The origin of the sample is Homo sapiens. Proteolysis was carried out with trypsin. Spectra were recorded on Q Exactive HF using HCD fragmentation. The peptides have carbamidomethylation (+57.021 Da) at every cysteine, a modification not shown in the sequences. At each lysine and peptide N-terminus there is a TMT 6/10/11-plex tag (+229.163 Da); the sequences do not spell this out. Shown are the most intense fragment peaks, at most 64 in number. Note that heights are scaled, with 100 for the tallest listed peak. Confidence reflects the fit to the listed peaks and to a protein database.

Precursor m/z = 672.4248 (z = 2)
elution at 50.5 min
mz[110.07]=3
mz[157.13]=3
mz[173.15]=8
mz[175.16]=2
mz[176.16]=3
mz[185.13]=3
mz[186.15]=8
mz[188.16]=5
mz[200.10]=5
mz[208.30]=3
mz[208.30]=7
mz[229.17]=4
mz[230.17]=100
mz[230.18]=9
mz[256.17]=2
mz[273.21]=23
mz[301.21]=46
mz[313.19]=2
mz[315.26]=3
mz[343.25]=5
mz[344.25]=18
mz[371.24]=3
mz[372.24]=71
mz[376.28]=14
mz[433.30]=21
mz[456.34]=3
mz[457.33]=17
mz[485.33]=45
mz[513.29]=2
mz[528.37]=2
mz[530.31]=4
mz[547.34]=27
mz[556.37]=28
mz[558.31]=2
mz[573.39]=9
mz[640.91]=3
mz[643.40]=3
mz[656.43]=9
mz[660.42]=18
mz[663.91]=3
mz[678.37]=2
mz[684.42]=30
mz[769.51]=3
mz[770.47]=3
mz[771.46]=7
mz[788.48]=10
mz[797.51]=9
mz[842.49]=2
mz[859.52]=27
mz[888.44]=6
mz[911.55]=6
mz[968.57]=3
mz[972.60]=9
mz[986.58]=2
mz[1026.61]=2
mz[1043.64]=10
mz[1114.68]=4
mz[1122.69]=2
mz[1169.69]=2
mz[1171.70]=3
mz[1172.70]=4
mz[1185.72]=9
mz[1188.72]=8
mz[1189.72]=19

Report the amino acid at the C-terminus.
Lysine, symbol K.

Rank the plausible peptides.
AAIAQLNGK
Chance of being right: 0.99

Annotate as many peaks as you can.
230.17 -> whole tag, 372.24 -> b(2), 301.21 -> b(1), 485.33 -> b(3), 684.42 -> b(5), 556.37 -> b(4), 859.52 -> y(6), 547.34 -> y(3), 273.21 -> a(1), 433.30 -> y(2), 344.25 -> a(2), 660.42 -> y(4), 457.33 -> a(3), 376.28 -> y(1), 788.48 -> y(5), 1043.64 -> y(8), 656.43 -> a(5), 797.51 -> b(6), 972.60 -> y(7), 771.46 -> y(5)-NH3, 911.55 -> b(7), 200.10 -> int AQ, 530.31 -> y(3)-NH3, 157.13 -> int AI-CO, 185.13 -> int AI, 663.91 -> p-NH3++, 968.57 -> b(8), 643.40 -> y(4)-NH3, 769.51 -> a(6), 313.19 -> int IAQ, 1026.61 -> y(8)-NH3, 842.49 -> y(6)-NH3, 528.37 -> a(4), 256.17 -> int AIA

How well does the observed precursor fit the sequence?
The mass error is +0.9 ppm, as the calculated m/z is 672.4242.

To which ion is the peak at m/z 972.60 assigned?
At m/z 972.60: y(7), corresponding to the last 7 residues (IAQLNGK), charge 1+.

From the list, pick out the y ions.
y1, y2, y3, y4, y5, y6, y7 and y8.

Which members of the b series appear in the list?
b1, b2, b3, b4, b5, b6, b7 and b8.